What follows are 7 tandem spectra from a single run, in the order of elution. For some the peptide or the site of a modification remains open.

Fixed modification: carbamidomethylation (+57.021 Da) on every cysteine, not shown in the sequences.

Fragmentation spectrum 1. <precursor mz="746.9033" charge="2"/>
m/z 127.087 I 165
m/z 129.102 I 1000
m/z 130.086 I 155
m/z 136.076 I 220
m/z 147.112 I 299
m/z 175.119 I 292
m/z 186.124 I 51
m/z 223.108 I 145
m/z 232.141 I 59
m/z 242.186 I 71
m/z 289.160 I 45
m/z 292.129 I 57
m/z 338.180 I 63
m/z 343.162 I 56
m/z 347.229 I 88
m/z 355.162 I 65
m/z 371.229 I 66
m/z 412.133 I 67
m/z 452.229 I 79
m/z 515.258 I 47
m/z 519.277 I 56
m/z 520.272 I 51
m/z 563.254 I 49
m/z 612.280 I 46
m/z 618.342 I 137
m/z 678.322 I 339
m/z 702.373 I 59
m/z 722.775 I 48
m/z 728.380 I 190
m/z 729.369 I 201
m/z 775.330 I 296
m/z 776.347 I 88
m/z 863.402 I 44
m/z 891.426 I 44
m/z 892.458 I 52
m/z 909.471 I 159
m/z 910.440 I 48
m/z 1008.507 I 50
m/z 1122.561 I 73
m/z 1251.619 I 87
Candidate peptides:
* IKENVYQVGDTVK (confidence 0.99)
Modified residues: none | Elemental formula: C66H109N17O22 | Precursor error: -0.8 ppm | Backbone bonds with an ion: 7 of 12 | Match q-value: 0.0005 | Order not shown by the fragments: I1-K2, N4-V5, Y6-Q7, G9-D10, T11-V12
Ions assigned:
m/z 127.087 I 165 none
m/z 129.102 I 1000 y1-H2O
m/z 130.086 I 155 y1-NH3
m/z 136.076 I 220 imm Y
m/z 147.112 I 299 y1
m/z 175.119 I 292 none
m/z 186.124 I 51 none
m/z 223.108 I 145 none
m/z 232.141 I 59 none
m/z 242.186 I 71 b2
m/z 289.160 I 45 none
m/z 292.129 I 57 none
m/z 338.180 I 63 none
m/z 343.162 I 56 int ENV
m/z 347.229 I 88 y3
m/z 355.162 I 65 none
m/z 371.229 I 66 b3
m/z 412.133 I 67 none
m/z 452.229 I 79 none
m/z 515.258 I 47 none
m/z 519.277 I 56 y5
m/z 520.272 I 51 none
m/z 563.254 I 49 none
m/z 612.280 I 46 none
m/z 618.342 I 137 y6
m/z 678.322 I 339 none
m/z 702.373 I 59 none
m/z 722.775 I 48 none
m/z 728.380 I 190 none
m/z 729.369 I 201 y7-NH3
m/z 775.330 I 296 none
m/z 776.347 I 88 none
m/z 863.402 I 44 none
m/z 891.426 I 44 none
m/z 892.458 I 52 none
m/z 909.471 I 159 y8
m/z 910.440 I 48 none
m/z 1008.507 I 50 none
m/z 1122.561 I 73 none
m/z 1251.619 I 87 y11

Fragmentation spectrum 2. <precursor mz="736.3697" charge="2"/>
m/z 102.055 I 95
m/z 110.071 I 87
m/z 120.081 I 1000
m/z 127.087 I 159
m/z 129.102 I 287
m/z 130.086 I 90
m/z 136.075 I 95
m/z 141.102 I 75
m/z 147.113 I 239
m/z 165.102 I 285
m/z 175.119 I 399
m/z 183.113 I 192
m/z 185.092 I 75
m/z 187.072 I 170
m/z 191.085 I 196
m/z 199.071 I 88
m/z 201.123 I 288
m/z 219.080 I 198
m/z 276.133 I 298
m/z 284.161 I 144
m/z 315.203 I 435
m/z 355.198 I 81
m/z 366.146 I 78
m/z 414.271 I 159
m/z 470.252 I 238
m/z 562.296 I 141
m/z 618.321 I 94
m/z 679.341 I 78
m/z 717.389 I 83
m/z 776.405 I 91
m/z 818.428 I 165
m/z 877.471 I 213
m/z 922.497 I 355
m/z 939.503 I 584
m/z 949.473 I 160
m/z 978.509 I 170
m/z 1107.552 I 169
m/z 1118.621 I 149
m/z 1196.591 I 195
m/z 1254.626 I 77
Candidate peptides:
* FQAGEPPTNLGANR (confidence 0.60)
Ions assigned:
m/z 102.055 I 95 imm E
m/z 110.071 I 87 none
m/z 120.081 I 1000 imm F
m/z 127.087 I 159 none
m/z 129.102 I 287 none
m/z 130.086 I 90 none
m/z 136.075 I 95 none
m/z 141.102 I 75 none
m/z 147.113 I 239 none
m/z 165.102 I 285 none
m/z 175.119 I 399 y1
m/z 183.113 I 192 none
m/z 185.092 I 75 none
m/z 187.072 I 170 none
m/z 191.085 I 196 none
m/z 199.071 I 88 none
m/z 201.123 I 288 none
m/z 219.080 I 198 none
m/z 276.133 I 298 b2
m/z 284.161 I 144 none
m/z 315.203 I 435 none
m/z 355.198 I 81 none
m/z 366.146 I 78 none
m/z 414.271 I 159 none
m/z 470.252 I 238 y9 2+
m/z 562.296 I 141 none
m/z 618.321 I 94 none
m/z 679.341 I 78 none
m/z 717.389 I 83 none
m/z 776.405 I 91 none
m/z 818.428 I 165 none
m/z 877.471 I 213 none
m/z 922.497 I 355 none
m/z 939.503 I 584 y9
m/z 949.473 I 160 none
m/z 978.509 I 170 none
m/z 1107.552 I 169 y11-H2O
m/z 1118.621 I 149 none
m/z 1196.591 I 195 y12
m/z 1254.626 I 77 none
Probable second peptide in the scan: M(ox)AFETTTITTGQR/2 at m/z 736.86, with b2 = 219.080, b3 = 366.146, y5 = 562.296, y8 = 877.471, y11 = 1254.626

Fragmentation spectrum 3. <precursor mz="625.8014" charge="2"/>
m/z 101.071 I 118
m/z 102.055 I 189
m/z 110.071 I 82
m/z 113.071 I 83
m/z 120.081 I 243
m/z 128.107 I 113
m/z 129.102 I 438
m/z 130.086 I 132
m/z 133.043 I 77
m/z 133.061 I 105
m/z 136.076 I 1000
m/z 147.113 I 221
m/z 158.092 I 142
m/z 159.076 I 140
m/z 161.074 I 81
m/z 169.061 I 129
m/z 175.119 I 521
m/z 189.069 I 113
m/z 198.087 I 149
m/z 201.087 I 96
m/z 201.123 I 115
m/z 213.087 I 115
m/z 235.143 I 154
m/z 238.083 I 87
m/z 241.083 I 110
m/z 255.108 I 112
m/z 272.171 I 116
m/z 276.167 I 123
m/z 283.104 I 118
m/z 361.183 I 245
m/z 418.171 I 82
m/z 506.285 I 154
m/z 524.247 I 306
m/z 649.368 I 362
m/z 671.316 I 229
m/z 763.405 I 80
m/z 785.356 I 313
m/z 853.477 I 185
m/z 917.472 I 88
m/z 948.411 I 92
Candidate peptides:
* QEETNPYITR (confidence 0.90)
Modified residues: none | Elemental formula: C53H83N15O20 | Precursor error: -4.5 ppm | Backbone bonds with an ion: 4 of 9 | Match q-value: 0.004 | Order not shown by the fragments: Q1-T4, P6-I8
Ions assigned:
m/z 101.071 I 118 a1
m/z 102.055 I 189 imm E
m/z 110.071 I 82 none
m/z 113.071 I 83 none
m/z 120.081 I 243 none
m/z 128.107 I 113 none
m/z 129.102 I 438 none
m/z 130.086 I 132 none
m/z 133.043 I 77 none
m/z 133.061 I 105 none
m/z 136.076 I 1000 imm Y
m/z 147.113 I 221 none
m/z 158.092 I 142 y1-NH3
m/z 159.076 I 140 none
m/z 161.074 I 81 none
m/z 169.061 I 129 none
m/z 175.119 I 521 y1
m/z 189.069 I 113 none
m/z 198.087 I 149 none
m/z 201.087 I 96 none
m/z 201.123 I 115 none
m/z 213.087 I 115 none
m/z 235.143 I 154 none
m/z 238.083 I 87 none
m/z 241.083 I 110 b2-NH3
m/z 255.108 I 112 none
m/z 272.171 I 116 none
m/z 276.167 I 123 y2
m/z 283.104 I 118 none
m/z 361.183 I 245 none
m/z 418.171 I 82 none
m/z 506.285 I 154 none
m/z 524.247 I 306 none
m/z 649.368 I 362 y5
m/z 671.316 I 229 none
m/z 763.405 I 80 y6
m/z 785.356 I 313 none
m/z 853.477 I 185 none
m/z 917.472 I 88 none
m/z 948.411 I 92 none

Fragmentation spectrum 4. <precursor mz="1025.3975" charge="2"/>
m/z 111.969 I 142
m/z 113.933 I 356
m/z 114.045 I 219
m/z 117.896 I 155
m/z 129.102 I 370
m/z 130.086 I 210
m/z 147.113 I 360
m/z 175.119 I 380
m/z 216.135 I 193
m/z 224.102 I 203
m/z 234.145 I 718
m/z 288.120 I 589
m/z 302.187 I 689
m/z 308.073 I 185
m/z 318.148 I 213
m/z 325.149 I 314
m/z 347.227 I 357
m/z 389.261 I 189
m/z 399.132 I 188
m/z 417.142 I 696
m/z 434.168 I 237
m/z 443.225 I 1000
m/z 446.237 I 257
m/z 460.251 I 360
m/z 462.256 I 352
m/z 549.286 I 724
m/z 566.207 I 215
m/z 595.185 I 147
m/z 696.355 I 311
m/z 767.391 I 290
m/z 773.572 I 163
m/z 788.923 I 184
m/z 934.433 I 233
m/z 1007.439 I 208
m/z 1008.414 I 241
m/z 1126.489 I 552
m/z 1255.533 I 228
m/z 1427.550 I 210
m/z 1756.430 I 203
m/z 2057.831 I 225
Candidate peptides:
* ESAM(ox)CAEEDEDAFSDISK (confidence 0.99)
Modified residues: oxidation on M4 | Elemental formula: C81H124N20O38S2 | Precursor error: -1.1 ppm | Backbone bonds with an ion: 11 of 17 | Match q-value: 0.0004 | Order not shown by the fragments: E1-A3, M4-C5, A6-E7, D9-D11
Ions assigned:
m/z 111.969 I 142 none
m/z 113.933 I 356 none
m/z 114.045 I 219 none
m/z 117.896 I 155 none
m/z 129.102 I 370 y1-H2O
m/z 130.086 I 210 y1-NH3
m/z 147.113 I 360 y1
m/z 175.119 I 380 none
m/z 216.135 I 193 y2-H2O
m/z 224.102 I 203 none
m/z 234.145 I 718 y2
m/z 288.120 I 589 b3
m/z 302.187 I 689 none
m/z 308.073 I 185 int M(ox)C
m/z 318.148 I 213 none
m/z 325.149 I 314 none
m/z 347.227 I 357 y3
m/z 389.261 I 189 none
m/z 399.132 I 188 none
m/z 417.142 I 696 b4-H2O
m/z 434.168 I 237 none
m/z 443.225 I 1000 none
m/z 446.237 I 257 none
m/z 460.251 I 360 none
m/z 462.256 I 352 y4
m/z 549.286 I 724 y5
m/z 566.207 I 215 none
m/z 595.185 I 147 b5
m/z 696.355 I 311 y6
m/z 767.391 I 290 y7
m/z 773.572 I 163 none
m/z 788.923 I 184 none
m/z 934.433 I 233 none
m/z 1007.439 I 208 none
m/z 1008.414 I 241 none
m/z 1126.489 I 552 y10
m/z 1255.533 I 228 y11
m/z 1427.550 I 210 none
m/z 1756.430 I 203 none
m/z 2057.831 I 225 none

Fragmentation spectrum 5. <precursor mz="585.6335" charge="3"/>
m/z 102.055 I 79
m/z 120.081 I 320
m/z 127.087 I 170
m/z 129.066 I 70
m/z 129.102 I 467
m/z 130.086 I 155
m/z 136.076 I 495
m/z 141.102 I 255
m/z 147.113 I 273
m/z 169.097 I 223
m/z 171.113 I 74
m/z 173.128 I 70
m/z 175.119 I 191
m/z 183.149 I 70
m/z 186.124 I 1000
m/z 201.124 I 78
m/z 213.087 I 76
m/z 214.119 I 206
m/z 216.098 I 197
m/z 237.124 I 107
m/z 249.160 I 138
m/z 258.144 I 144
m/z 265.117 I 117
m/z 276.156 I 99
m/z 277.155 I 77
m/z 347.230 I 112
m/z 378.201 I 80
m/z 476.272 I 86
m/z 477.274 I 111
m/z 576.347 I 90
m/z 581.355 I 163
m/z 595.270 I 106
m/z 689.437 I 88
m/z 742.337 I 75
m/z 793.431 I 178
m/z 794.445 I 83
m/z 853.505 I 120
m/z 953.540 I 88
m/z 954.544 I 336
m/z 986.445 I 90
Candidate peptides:
* TNLGVEAYNPDGIVHR (confidence 0.90)
Modified residues: none | Elemental formula: C76H119N23O25 | Precursor error: +2.2 ppm | Backbone bonds with an ion: 4 of 15 | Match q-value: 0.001 | Order not shown by the fragments: T1-N2, L3-N9, P10-D11, G12-H15
Ions assigned:
m/z 102.055 I 79 imm E
m/z 120.081 I 320 none
m/z 127.087 I 170 none
m/z 129.066 I 70 none
m/z 129.102 I 467 none
m/z 130.086 I 155 none
m/z 136.076 I 495 imm Y
m/z 141.102 I 255 none
m/z 147.113 I 273 none
m/z 169.097 I 223 none
m/z 171.113 I 74 none
m/z 173.128 I 70 none
m/z 175.119 I 191 y1
m/z 183.149 I 70 none
m/z 186.124 I 1000 none
m/z 201.124 I 78 none
m/z 213.087 I 76 none
m/z 214.119 I 206 none
m/z 216.098 I 197 b2
m/z 237.124 I 107 none
m/z 249.160 I 138 none
m/z 258.144 I 144 none
m/z 265.117 I 117 none
m/z 276.156 I 99 none
m/z 277.155 I 77 none
m/z 347.230 I 112 none
m/z 378.201 I 80 none
m/z 476.272 I 86 none
m/z 477.274 I 111 none
m/z 576.347 I 90 none
m/z 581.355 I 163 y5
m/z 595.270 I 106 none
m/z 689.437 I 88 none
m/z 742.337 I 75 none
m/z 793.431 I 178 y7
m/z 794.445 I 83 none
m/z 853.505 I 120 none
m/z 953.540 I 88 none
m/z 954.544 I 336 none
m/z 986.445 I 90 none

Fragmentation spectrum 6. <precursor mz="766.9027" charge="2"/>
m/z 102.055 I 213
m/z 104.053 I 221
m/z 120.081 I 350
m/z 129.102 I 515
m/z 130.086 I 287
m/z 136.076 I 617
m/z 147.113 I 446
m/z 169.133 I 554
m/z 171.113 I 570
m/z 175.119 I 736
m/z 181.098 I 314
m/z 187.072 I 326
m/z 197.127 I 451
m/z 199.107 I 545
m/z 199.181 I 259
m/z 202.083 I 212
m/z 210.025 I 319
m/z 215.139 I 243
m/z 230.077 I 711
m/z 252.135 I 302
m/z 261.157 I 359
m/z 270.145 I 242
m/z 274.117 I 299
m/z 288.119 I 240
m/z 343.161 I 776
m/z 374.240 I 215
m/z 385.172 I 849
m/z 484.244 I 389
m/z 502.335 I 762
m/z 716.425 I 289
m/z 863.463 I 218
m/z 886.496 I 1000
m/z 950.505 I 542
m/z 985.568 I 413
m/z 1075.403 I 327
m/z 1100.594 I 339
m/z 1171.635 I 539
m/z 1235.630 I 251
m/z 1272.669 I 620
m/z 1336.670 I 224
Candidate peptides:
* VPTADVSM(ox)VDLTIR (confidence 0.99)
Modified residues: oxidation on M8 | Elemental formula: C65H113N17O23S | Precursor error: -0.5 ppm | Backbone bonds with an ion: 8 of 13 | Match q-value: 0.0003 | Order not shown by the fragments: V1-P2, A4-D5, V9-D10, L11-I13
Ions assigned:
m/z 102.055 I 213 none
m/z 104.053 I 221 imm M
m/z 120.081 I 350 none
m/z 129.102 I 515 none
m/z 130.086 I 287 none
m/z 136.076 I 617 none
m/z 147.113 I 446 none
m/z 169.133 I 554 a2
m/z 171.113 I 570 none
m/z 175.119 I 736 y1
m/z 181.098 I 314 none
m/z 187.072 I 326 none
m/z 197.127 I 451 b2
m/z 199.107 I 545 none
m/z 199.181 I 259 none
m/z 202.083 I 212 none
m/z 210.025 I 319 none
m/z 215.139 I 243 none
m/z 230.077 I 711 none
m/z 252.135 I 302 int PTA-H2O
m/z 261.157 I 359 none
m/z 270.145 I 242 int PTA
m/z 274.117 I 299 none
m/z 288.119 I 240 int TAD
m/z 343.161 I 776 none
m/z 374.240 I 215 none
m/z 385.172 I 849 int PTAD
m/z 484.244 I 389 b5
m/z 502.335 I 762 y4
m/z 716.425 I 289 y6
m/z 863.463 I 218 y7
m/z 886.496 I 1000 y8-CH4SO
m/z 950.505 I 542 y8
m/z 985.568 I 413 y9-CH4SO
m/z 1075.403 I 327 none
m/z 1100.594 I 339 y10-CH4SO
m/z 1171.635 I 539 y11-CH4SO
m/z 1235.630 I 251 y11
m/z 1272.669 I 620 none
m/z 1336.670 I 224 y12

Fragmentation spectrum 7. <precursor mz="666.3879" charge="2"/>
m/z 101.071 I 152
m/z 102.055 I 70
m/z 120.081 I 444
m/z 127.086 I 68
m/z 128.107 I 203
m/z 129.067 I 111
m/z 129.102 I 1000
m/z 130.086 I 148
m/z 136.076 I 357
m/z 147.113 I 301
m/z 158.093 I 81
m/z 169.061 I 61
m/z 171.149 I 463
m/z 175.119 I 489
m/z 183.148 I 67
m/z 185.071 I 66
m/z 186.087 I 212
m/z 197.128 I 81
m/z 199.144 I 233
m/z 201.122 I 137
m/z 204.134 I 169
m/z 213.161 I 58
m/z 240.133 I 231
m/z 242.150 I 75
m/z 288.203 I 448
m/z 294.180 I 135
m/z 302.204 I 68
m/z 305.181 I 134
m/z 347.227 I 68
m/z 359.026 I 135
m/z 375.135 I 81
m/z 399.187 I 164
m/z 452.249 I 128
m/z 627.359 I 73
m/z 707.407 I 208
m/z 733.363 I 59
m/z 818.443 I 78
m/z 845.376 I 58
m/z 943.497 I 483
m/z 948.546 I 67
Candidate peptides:
* VVGQLQGSGLVFK (confidence 0.90)
Modified residues: none | Elemental formula: C61H102N16O17 | Precursor error: +0.3 ppm | Backbone bonds with an ion: 5 of 12 | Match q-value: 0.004 | Order not shown by the fragments: G3-Q4, L5-Q6, G7-V11
Ions assigned:
m/z 101.071 I 152 imm Q
m/z 102.055 I 70 none
m/z 120.081 I 444 imm F
m/z 127.086 I 68 none
m/z 128.107 I 203 none
m/z 129.067 I 111 none
m/z 129.102 I 1000 y1-H2O
m/z 130.086 I 148 y1-NH3
m/z 136.076 I 357 none
m/z 147.113 I 301 y1
m/z 158.093 I 81 none
m/z 169.061 I 61 none
m/z 171.149 I 463 a2
m/z 175.119 I 489 none
m/z 183.148 I 67 none
m/z 185.071 I 66 none
m/z 186.087 I 212 none
m/z 197.128 I 81 none
m/z 199.144 I 233 b2
m/z 201.122 I 137 none
m/z 204.134 I 169 none
m/z 213.161 I 58 none
m/z 240.133 I 231 none
m/z 242.150 I 75 none
m/z 288.203 I 448 none
m/z 294.180 I 135 y2
m/z 302.204 I 68 none
m/z 305.181 I 134 none
m/z 347.227 I 68 none
m/z 359.026 I 135 none
m/z 375.135 I 81 none
m/z 399.187 I 164 none
m/z 452.249 I 128 none
m/z 627.359 I 73 none
m/z 707.407 I 208 y7
m/z 733.363 I 59 none
m/z 818.443 I 78 y8-NH3
m/z 845.376 I 58 none
m/z 943.497 I 483 none
m/z 948.546 I 67 y9

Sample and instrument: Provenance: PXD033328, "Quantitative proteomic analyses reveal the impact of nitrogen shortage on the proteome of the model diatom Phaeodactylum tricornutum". Sample from Phaeodactylum tricornutum. Experimental condition: strain: Pt1 CCMP2561; material: cells; time: 7 days. The digest was prepared with trypsin. MS2 spectra: HCD, acquired on Q Exactive HF.